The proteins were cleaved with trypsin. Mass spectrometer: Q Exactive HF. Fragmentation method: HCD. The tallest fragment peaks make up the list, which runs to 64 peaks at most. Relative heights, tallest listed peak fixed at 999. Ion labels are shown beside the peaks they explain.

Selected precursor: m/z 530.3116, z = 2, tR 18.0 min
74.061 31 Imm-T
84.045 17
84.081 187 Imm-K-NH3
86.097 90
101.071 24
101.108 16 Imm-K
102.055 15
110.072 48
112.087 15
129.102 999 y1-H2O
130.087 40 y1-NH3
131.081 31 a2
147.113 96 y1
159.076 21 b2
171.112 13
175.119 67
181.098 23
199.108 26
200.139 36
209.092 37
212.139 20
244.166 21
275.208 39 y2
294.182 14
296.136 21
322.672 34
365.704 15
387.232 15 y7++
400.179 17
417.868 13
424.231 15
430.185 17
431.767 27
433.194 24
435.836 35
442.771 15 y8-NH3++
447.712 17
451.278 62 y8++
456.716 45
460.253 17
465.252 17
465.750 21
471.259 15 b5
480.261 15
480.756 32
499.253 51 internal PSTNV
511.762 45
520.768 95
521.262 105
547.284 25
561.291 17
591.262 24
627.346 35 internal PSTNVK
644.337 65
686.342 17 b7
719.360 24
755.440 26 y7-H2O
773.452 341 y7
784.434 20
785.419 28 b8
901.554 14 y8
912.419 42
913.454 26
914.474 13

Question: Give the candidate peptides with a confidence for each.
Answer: SAKPSTNVKK - high

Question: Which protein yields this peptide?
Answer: Cilia- and flagella-associated protein 97 (CFAP97, Q9P2B7), residues 151 to 160.

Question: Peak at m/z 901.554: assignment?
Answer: The ion observed at m/z 901.554 is y8. It represents the last 8 residues (KPSTNVKK), charge 1+.